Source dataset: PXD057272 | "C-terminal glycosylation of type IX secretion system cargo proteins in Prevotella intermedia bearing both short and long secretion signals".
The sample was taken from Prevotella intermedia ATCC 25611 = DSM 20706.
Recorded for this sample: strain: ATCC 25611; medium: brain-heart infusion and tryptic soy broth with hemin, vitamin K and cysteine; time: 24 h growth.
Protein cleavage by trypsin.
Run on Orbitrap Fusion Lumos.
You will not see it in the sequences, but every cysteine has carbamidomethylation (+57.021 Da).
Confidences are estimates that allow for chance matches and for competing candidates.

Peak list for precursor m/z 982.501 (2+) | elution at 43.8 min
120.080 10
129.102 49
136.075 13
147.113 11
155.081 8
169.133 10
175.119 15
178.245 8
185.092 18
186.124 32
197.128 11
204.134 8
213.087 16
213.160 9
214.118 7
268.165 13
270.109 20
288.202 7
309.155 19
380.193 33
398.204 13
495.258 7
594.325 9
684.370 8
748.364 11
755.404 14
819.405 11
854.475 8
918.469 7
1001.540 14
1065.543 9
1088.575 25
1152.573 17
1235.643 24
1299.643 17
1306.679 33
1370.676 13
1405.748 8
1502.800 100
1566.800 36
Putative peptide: [Delta:H(2)C(2)]-ADGKPVAFSFVAPM[Oxidation]SELR 85% / another sequence or form 15%
Intensity explained: 74% | Bond coverage: 13 of 17 | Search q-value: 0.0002 | From protein: Large ribosomal subunit protein bL25 (rplY, A0A2M8TU77) | Precursor neutral mass: 1962.987 Da | Residues whose order the peaks leave open: A1-D2, P13-E16
Ion assignments: 175.12 is y1, 288.20 is y2, 748.36 is y6, 819.41 is y7, 918.47 is y8, 1065.54 is y9, 1152.57 is y10, 1299.64 is y11, 1370.68 is y12, 1566.80 is y14, 213.09 is b2, 270.11 is b3, 398.20 is b4, 495.26 is b5, 594.33 is b6, 684.37 is y6-CH4SO, 755.40 is y7-CH4SO, 854.48 is y8-CH4SO, 1001.54 is y9-CH4SO, 1088.58 is y10-CH4SO, 1235.64 is y11-CH4SO, 1306.68 is y12-CH4SO, 1405.75 is y13-CH4SO, 1502.80 is y14-CH4SO, 380.19 is b4-H2O, 185.09 is a2, 268.17 is int. PVA, 120.08 is immonium F